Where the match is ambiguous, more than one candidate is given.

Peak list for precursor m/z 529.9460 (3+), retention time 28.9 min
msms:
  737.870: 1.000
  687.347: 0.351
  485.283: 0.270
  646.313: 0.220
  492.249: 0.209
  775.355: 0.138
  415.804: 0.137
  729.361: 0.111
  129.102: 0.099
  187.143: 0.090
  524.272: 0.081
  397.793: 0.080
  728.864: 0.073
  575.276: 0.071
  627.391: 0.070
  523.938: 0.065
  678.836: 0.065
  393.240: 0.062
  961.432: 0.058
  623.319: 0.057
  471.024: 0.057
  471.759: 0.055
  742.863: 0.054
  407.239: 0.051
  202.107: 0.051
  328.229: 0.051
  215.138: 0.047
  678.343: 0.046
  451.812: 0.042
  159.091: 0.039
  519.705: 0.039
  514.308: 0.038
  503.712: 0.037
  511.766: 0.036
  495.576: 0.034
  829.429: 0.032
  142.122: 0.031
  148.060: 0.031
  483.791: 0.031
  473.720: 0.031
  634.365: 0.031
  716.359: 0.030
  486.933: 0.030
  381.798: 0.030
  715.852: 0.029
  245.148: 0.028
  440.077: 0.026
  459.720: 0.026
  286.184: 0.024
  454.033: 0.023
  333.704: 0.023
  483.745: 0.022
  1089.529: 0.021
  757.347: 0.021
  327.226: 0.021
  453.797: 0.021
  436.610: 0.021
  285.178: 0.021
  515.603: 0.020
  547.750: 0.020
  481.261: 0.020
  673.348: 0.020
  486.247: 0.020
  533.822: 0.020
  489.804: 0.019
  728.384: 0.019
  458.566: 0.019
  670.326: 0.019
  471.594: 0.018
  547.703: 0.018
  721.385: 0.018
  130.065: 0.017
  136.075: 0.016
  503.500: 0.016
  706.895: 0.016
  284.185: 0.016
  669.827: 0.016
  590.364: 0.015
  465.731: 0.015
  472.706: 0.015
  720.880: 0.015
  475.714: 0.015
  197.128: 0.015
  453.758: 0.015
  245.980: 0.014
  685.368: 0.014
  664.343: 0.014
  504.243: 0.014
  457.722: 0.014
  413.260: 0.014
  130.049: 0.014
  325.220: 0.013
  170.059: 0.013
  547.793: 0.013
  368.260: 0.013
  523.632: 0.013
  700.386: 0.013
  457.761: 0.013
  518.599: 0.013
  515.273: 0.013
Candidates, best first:
#1 ITQRKWEAAREAE	0.99
PTMs: none; Molecular formula: C68H110N22O22; Mass error: -0.2 ppm; Matched intensity: 60%; Bond coverage: 11 of 12; Protein's organism: Homo sapiens; Observed mass: 1586.816 Da; Order not fixed by the main ion series: R10-E11
Matched peaks:
m/z 130.049: y1-H2O
m/z 148.060: y1
m/z 159.091: immonium W
m/z 187.143: a2
m/z 197.128: b2-H2O
m/z 215.138: b2
m/z 407.239: b6++
m/z 413.260: internal QRK
m/z 458.566: y11+++
m/z 471.759: b7++
m/z 472.706: y8-NH3++
m/z 492.249: y12+++
m/z 504.243: y4
m/z 514.308: internal TQRK
m/z 523.938: prec-H2O+++
m/z 524.272: prec-NH3+++
m/z 575.276: y5
m/z 623.319: y10++
m/z 627.391: b5
m/z 646.313: y6
m/z 678.343: y11-H2O++
m/z 678.836: y11-NH3++
m/z 685.368: b11++
m/z 687.347: y11++
m/z 720.880: b12++
m/z 721.385: b12++ isotope
m/z 728.864: y12-H2O++
m/z 729.361: y12-NH3++
m/z 737.870: y12++
m/z 757.347: y7-H2O
m/z 775.355: y7
m/z 961.432: y8
m/z 1089.529: y9

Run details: The biological material was derived from Homo sapiens. Sample details: material: tumor tissue; clinical group: clear cell renal cell carcinoma; extract: HLA class II peptides (Tü39 and L243 immunoprecipitation). Note that the peptides were measured with no protease digestion. Fragment spectra were generated by HCD and measured on LTQ Orbitrap.